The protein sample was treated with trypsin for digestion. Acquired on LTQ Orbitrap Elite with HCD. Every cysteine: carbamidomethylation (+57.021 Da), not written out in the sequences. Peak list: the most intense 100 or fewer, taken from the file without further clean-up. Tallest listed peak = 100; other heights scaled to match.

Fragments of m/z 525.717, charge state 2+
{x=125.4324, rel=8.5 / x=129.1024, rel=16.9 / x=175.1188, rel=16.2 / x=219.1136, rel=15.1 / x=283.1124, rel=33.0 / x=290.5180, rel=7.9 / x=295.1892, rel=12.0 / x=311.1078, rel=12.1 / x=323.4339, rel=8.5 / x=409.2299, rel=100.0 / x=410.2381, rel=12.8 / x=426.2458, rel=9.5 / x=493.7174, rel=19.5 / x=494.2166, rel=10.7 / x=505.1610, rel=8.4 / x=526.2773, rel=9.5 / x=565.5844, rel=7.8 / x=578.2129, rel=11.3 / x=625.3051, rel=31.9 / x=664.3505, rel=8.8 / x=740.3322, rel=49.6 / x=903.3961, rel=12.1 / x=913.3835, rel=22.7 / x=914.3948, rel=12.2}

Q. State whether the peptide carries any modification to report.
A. Yes. Present: oxidation on M1.

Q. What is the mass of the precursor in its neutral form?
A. (m/z − 1.00728) × 2 = 1049.419 Da.

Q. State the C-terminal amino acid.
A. R, arginine.

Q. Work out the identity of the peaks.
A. 175.1188 [y1 +R]; 409.2299 [y3 +PH]; 625.3051 [y5 +TD]; 740.3322 [y6 +D]; 903.3961 [y7 +Y]; 311.1078 [b2 +M(ox)Y]; 578.2129 [b5-CH4SO]; 283.1124 [a2]; 493.7174 [parent-CH4SO^2+]; 494.2166 [parent-CH4SO^2+ 13C]

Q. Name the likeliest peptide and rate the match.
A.
1. M(ox)YDTDPHR 0.99